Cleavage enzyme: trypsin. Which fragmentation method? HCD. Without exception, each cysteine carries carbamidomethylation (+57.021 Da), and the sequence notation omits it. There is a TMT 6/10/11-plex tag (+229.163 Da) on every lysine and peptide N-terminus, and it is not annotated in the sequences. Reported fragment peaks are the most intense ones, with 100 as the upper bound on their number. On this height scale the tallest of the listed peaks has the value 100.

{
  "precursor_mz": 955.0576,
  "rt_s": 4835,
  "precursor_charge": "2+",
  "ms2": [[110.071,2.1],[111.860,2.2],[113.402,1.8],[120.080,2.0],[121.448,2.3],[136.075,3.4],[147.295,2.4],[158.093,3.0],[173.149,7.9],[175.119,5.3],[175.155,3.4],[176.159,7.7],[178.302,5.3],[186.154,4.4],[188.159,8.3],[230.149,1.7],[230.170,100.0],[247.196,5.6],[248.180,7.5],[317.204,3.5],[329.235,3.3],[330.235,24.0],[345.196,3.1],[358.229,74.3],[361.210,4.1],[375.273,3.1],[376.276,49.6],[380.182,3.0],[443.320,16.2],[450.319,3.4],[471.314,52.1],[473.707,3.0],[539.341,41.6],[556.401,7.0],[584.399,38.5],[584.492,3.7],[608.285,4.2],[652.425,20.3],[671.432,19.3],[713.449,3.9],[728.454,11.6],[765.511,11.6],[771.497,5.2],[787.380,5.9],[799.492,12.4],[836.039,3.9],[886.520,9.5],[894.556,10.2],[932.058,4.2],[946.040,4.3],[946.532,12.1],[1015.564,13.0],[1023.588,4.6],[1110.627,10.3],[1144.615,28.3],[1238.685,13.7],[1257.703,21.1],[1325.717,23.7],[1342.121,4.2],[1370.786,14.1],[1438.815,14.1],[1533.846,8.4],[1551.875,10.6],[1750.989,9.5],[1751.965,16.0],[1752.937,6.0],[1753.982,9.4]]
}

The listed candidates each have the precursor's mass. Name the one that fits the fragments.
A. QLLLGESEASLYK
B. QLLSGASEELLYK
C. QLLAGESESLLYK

QLLSGASEELLYK (B). The number of matched b and y ions is 12 for A, 23 for B and 14 for C.

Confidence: 99%
Annotated peaks: [(136.075, "immonium Y"), (230.170, "whole tag"), (330.235, "a1"), (358.229, "b1"), (376.276, "y1"), (443.320, "a2"), (471.314, "b2"), (539.341, "y2"), (556.401, "a3"), (584.399, "b3"), (652.425, "y3"), (671.432, "b4"), (728.454, "b5"), (765.511, "y4"), (771.497, "a6"), (799.492, "b6"), (886.520, "b7"), (894.556, "y5"), (1015.564, "b8"), (1023.588, "y6"), (1110.627, "y7"), (1144.615, "b9"), (1238.685, "y9"), (1257.703, "b10"), (1325.717, "y10"), (1370.786, "b11"), (1438.815, "y11"), (1533.846, "b12"), (1551.875, "y12")]